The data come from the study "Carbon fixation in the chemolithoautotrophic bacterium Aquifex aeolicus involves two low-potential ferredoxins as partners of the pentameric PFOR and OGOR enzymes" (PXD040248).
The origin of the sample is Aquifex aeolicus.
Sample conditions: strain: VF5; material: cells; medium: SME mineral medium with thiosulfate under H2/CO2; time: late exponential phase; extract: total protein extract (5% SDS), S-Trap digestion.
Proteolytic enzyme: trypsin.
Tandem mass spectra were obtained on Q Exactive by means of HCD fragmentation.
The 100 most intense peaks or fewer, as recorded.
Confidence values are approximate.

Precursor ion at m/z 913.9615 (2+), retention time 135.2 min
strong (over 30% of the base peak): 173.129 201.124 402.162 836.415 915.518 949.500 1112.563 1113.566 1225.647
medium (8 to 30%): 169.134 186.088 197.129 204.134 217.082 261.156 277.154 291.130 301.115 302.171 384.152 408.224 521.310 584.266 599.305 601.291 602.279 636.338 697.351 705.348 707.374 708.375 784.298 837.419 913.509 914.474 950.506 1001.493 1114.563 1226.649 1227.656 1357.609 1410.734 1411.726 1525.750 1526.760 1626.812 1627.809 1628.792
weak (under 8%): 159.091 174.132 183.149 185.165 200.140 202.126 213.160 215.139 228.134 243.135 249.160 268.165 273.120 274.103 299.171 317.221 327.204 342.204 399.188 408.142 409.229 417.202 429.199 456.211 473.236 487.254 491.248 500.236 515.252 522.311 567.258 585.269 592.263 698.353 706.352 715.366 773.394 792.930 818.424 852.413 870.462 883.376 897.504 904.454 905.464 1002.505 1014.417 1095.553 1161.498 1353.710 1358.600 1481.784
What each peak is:
261.156	y_2
408.224	y_3
521.310	y_4
636.338	y_5
707.374	y_6
836.415	y_7
949.500	y_8
1112.563	y_9
1225.647	y_10
1353.710	y_11
1410.734	y_12
1525.750	y_13
1626.812	y_14
201.124	b_2
302.171	b_3
417.202	b_4
602.279	b_6
715.366	b_7
399.188	b_4-H2O
456.211	b_5-H2O
584.266	b_6-H2O
697.351	b_7-H2O
173.129	a_2
186.088	int. GQ
197.129	int. IT-H2O
215.139	int. IT
217.082	int. TD
243.135	int. LE
249.160	int. IY-CO
274.103	int. TDG
277.154	int. IY
299.171	int. GQI
301.115	int. DGQ
402.162	int. TDGQ
429.199	int. LEAD
174.132	a_2 isotope
202.126	b_2 isotope
409.229	y_3 isotope
522.311	y_4 isotope
585.269	b_6-H2O isotope
698.353	b_7-H2O isotope
708.375	y_6 isotope
837.419	y_7 isotope
950.506	y_8 isotope
1113.566	y_9 isotope
1114.563	y_9 2nd isotope
1226.649	y_10 isotope
1227.656	y_10 2nd isotope
1411.726	y_12 isotope
1526.760	y_13 isotope
1627.809	y_14 isotope
Leading candidate: SITDGQIYLEADLFNK (prob. 99%)
Modifications: none
Monoisotopic mass: 1825.9098 Da
Intensity explained: 70%
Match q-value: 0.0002
Protein match: ATP synthase subunit alpha (atpA, O66907)
Organism: Aquifex aeolicus
Order not shown by the fragments: S1-I2, N15-K16